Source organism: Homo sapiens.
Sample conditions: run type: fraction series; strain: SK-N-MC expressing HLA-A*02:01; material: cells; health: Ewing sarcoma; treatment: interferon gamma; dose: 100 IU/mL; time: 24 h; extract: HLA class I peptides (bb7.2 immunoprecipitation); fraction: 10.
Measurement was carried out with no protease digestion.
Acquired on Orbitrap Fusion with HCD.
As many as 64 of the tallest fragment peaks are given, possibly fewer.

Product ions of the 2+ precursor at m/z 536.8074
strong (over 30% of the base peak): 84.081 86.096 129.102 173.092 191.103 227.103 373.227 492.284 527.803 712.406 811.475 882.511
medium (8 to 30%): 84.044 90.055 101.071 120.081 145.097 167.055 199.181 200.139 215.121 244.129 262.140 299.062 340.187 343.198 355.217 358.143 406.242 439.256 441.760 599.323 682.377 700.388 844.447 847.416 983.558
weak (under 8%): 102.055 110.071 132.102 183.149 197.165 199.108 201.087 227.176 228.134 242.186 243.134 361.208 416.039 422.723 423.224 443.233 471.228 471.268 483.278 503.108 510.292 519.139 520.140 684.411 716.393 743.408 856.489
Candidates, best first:
1) KLMPEIVATA [0.99]
Modifications: none
Formula: C48H85N11O14S
Monoisotopic mass: 1071.5998 Da
Mass error: +0.4 ppm
Intensity explained: 77%
Backbone bonds with an ion: 7 of 9
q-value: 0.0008
Species: Homo sapiens
Measured neutral mass: 1071.600 Da
Identified fragments: 84.044 (E-H2O immonium), 84.081 (K-NH3 immonium), 86.096 (L/I immonium), 90.055 (y1), 102.055 (E immonium), 173.092 (y2-H2O), 191.103 (y2), 199.108 (int. PE-CO), 227.103 (int. PE), 242.186 (b2), 243.134 (int. EI), 244.129 (y3-H2O), 262.140 (y3), 340.187 (int. PEI), 343.198 (y4-H2O), 355.217 (b3-H2O), 358.143 (int. MPE), 361.208 (y4), 373.227 (b3), 406.242 (b7^2), 439.256 (int. PEIV), 441.760 (b8^2), 471.228 (int. LMPE), 483.278 (b9-H2O^2), 492.284 (b9^2), 510.292 (int. PEIVA), 527.803 (precursor-H2O^2), 599.323 (b5), 682.377 (y7-H2O), 684.411 (a6), 700.388 (y7), 712.406 (b6), 811.475 (b7), 882.511 (b8), 983.558 (b9)